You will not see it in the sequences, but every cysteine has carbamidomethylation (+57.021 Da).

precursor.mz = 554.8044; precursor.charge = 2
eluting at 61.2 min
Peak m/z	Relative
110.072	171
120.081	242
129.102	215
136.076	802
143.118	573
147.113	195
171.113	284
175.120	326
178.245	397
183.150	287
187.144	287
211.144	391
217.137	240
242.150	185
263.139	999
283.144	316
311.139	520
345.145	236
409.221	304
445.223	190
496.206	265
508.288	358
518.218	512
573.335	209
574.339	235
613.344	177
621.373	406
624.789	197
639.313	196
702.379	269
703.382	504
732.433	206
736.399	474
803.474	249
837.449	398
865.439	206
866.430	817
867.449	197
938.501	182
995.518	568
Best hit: LGTTDLVFSR - 0.99
PTMs: none
Elemental formula: C49H81N13O16
Explained intensity: 30%
Backbone bonds with an ion: 8 of 9
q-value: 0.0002
Observed mass: 1107.594 Da
Peptide ends: one end was not made by the enzyme
Stretches of unproven order: F8-S9
Peak assignments: 175.120: y1 +R | 409.221: y3 +FS | 508.288: y4 +V | 621.373: y5 +L | 736.399: y6 +D | 837.449: y7 +T | 938.501: y8 +T | 995.518: y9 +G | 171.113: b2 +LG | 143.118: a2 | 120.081: Imm-F

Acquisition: In terms of species, the sample is from Moorella thermoacetica ATCC 39073. Recorded for this sample: strain: ATCC 39073. The peptides result from digestion with trypsin. Fragmentation by HCD; spectra measured on Orbitrap Fusion Lumos.